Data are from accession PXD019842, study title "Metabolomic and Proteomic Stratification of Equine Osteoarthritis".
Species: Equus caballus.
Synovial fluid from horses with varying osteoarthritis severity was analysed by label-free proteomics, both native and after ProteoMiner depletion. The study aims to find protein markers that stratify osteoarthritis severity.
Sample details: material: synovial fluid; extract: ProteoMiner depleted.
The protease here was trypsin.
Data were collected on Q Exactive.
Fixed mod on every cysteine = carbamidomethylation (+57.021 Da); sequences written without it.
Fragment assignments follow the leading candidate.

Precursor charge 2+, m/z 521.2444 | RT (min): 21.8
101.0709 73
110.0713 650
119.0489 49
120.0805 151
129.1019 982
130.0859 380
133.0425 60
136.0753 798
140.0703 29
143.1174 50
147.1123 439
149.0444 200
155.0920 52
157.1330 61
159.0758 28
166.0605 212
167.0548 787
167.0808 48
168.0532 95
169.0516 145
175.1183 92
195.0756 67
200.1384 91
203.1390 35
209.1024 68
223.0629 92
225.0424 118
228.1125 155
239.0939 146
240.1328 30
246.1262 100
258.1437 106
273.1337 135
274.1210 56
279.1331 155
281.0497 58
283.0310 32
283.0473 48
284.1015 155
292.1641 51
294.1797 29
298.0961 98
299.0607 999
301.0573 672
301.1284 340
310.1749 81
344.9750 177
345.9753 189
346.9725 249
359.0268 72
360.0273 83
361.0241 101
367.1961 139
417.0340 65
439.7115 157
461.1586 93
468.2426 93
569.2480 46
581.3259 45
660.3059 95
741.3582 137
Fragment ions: 110.0713 is imm H, 129.1019 is y1-H2O, 130.0859 is y1-NH3, 133.0425 is imm C(cam), 136.0753 is imm Y, 147.1123 is y1, 273.1337 is a2, 292.1641 is y2-H2O, 301.1284 is b2, 310.1749 is y2, 367.1961 is y3, 439.7115 is y7++, 461.1586 is b3, 468.2426 is y4, 581.3259 is y5, 741.3582 is y6
Assignment: YHCLTGYK - 0.99
Molecular formula: C47H68N12O13S; Theoretical neutral mass: 1040.4750 Da; Intensity explained: 41%; Backbone bonds with an ion: 7 of 7; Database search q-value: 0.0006; Species: Equus caballus; Order not shown by the fragments: none